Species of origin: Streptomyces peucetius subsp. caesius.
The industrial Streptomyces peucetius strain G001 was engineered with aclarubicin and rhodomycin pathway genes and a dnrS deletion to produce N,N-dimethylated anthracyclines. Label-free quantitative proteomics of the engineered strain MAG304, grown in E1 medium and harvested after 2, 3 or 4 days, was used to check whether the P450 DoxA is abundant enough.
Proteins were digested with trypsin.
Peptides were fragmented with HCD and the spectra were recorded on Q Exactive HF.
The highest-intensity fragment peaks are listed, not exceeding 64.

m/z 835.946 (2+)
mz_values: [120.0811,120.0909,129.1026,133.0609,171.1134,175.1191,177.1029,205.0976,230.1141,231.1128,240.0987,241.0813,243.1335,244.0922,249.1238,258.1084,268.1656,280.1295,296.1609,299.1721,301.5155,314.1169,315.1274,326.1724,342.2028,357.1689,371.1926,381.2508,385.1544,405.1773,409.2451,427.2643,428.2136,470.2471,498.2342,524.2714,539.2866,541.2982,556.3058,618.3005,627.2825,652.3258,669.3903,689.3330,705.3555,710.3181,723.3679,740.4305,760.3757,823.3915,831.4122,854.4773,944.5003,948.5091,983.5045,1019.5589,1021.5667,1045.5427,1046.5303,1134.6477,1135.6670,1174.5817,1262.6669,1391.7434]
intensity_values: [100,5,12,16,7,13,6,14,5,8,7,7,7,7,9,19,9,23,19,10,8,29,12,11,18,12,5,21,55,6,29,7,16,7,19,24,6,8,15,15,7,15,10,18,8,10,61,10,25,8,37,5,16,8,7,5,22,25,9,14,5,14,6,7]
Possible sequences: {"(pyro)-QALLDQALKGLQEFGG": "99%"}
Theoretical neutral mass: 1669.8675 Da | Share of listed intensity explained: 46% | Cleavages seen: 9 of 15 | Species: Streptomyces peucetius | Precursor neutral mass: 1669.877 Da | Stretches of unproven order: Q1-L3, L8-G10, Q12-E13
Fragment ions: 133.06 [y2] | 280.13 [y3] | 948.51 [y9] | 1019.56 [y10] | 296.16 [b3] | 409.25 [b4] | 524.27 [b5] | 652.33 [b6] | 723.37 [b7] | 1021.57 [b10] | 1134.65 [b11] | 1391.74 [b13] | 705.36 [b7-H2O] | 268.17 [a3] | 381.25 [a4] | 299.17 [internal GLQ] | 315.13 [internal DQA] | 342.20 [internal LLD] | 371.19 [internal LQE] | 405.18 [internal QEF] | 427.26 [internal KGLQ] | 428.21 [internal LDQA] | 120.08 [imm(F)]